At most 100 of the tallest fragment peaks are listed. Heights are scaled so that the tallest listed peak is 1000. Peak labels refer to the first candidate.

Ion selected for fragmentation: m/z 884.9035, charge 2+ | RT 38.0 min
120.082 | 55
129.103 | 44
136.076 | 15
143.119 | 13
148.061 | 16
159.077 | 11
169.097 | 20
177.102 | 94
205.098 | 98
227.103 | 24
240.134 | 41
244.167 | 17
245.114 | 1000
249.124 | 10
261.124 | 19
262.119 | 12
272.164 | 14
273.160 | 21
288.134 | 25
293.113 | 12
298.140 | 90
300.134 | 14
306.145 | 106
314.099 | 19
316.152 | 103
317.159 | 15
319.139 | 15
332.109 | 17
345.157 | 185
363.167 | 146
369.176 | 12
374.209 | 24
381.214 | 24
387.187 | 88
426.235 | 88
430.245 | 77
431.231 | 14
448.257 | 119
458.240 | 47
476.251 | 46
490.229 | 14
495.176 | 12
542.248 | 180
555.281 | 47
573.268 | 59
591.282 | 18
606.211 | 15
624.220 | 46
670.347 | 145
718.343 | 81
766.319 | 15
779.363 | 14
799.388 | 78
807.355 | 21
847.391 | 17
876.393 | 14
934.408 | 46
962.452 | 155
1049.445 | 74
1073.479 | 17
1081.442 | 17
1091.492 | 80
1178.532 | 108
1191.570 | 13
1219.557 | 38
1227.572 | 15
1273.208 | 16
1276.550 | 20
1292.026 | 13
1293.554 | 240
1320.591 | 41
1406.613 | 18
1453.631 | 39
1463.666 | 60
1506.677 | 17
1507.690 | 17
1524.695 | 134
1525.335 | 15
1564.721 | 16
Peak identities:
- y1+ +E, 148.061
- y2+ +P, 245.114
- y3+ +A, 316.152
- y5+ +PE, 542.248
- y6+ +K, 670.347
- y7+ +E, 799.388
- y8+ +Y, 962.452
- y9+ +E, 1091.492
- y10+ +S, 1178.532
- y11+ +D, 1293.554
- y13+ +GI, 1463.666
- y14+ +T, 1564.721
- b2+ +GF, 205.098
- b3+ +T, 306.145
- b4+ +G, 363.167
- b5+ +I, 476.251
- b6+ +D, 591.282
- b8+ +SE, 807.355
- b11+ +YEK, 1227.572
- b14+ +PEA, 1524.695
- y2-H2O+, 227.103
- y3-H2O+, 298.140
- y9-H2O+, 1073.479
- y15-H2O++, 847.391
- b3-H2O+, 288.134
- b4-H2O+, 345.157
- b5-H2O+, 458.240
- b6-H2O+, 573.268
- b10-H2O+, 1081.442
- b14-H2O+, 1506.677
- a2+, 177.102
- a5+, 448.257
- a8+, 779.363
- prec-NH3++, 876.393
- int(TG), 159.077
- int(AP), 169.097
- int(FT), 249.124
- int(TGI), 272.164
- int(EY), 293.113
- int(DSE-H2O), 314.099
- int(DSE), 332.109
- int(TGID), 387.187
- int(KPEA), 426.235
- int(DSEY), 495.176
- imm(F), 120.082
- imm(Y), 136.076
- b14-H2O+ iso1, 1507.690
Possible identities:
1. GFTGIDSEYEKPEAPE	near certain
PTMs: none; Elemental formula: C78H113N17O30; Cleavages seen: 13 of 15

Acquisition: The specimen is from Homo sapiens. Ions fragmented via HCD.